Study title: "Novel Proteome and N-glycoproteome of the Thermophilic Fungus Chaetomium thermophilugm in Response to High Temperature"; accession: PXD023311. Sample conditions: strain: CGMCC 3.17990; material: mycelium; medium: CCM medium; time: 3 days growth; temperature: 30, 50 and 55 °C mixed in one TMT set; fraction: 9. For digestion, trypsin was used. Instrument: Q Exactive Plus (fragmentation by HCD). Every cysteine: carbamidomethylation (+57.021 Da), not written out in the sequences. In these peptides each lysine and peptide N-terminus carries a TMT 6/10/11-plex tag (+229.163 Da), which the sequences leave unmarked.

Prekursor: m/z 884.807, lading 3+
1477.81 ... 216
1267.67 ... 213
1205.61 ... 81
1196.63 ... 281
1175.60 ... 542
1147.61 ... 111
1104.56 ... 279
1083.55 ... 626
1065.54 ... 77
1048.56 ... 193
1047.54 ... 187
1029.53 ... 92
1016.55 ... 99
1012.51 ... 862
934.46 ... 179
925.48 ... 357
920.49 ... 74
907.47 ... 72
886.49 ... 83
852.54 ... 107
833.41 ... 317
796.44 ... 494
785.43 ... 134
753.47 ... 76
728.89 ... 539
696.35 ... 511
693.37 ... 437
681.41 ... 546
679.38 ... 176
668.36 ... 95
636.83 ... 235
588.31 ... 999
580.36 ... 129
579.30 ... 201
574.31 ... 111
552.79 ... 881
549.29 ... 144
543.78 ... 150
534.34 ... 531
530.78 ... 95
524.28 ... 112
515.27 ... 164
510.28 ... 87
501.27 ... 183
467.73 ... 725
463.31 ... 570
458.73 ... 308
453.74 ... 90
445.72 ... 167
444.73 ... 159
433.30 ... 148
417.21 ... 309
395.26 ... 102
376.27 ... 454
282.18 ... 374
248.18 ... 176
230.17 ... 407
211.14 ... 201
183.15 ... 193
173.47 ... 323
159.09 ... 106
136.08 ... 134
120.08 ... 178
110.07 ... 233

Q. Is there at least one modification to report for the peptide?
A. No, there is none to report.

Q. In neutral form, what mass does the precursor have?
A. With 1.00728 as the proton mass, (m/z − 1.00728) × 3 = 2651.399 Da.

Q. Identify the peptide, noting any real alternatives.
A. DGFFHTIGAPLALASEDFASK
Match confidence: 99%

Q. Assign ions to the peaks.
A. {"Imm-H": 110.07, "Imm-F": 120.08, "PL-CO internal": 183.15, "PL internal": 211.14, "cleaved tag": 230.17, "APL internal": 282.18, "y1": 376.27, "PLAL internal": 395.26, "b5^2": 417.21, "b6-H2O^2": 458.73, "y2": 463.31, "b6^2": 467.73, "b7-H2O^2": 515.27, "b7^2": 524.28, "y3": 534.34, "b8-H2O^2": 543.78, "b3": 549.29, "b8^2": 552.79, "b9-H2O^2": 579.30, "b9^2": 588.31, "b10^2": 636.83, "a4": 668.36, "y4": 681.41, "b11^2": 693.37, "b4": 696.35, "b12^2": 728.89, "b13^2": 785.43, "y5": 796.44, "b5": 833.41, "y6-H2O": 907.47, "y6": 925.48, "b6": 934.46, "y7": 1012.51, "b7-H2O": 1029.53, "b7": 1047.54, "y8-H2O": 1065.54, "y8": 1083.55, "b8": 1104.56, "a9": 1147.61, "b9": 1175.60, "y9": 1196.63, "y10": 1267.67, "y12": 1477.81}

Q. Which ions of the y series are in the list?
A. y1, y2, y3, y4, y5, y6, y7, y8, y9, y10 and y12.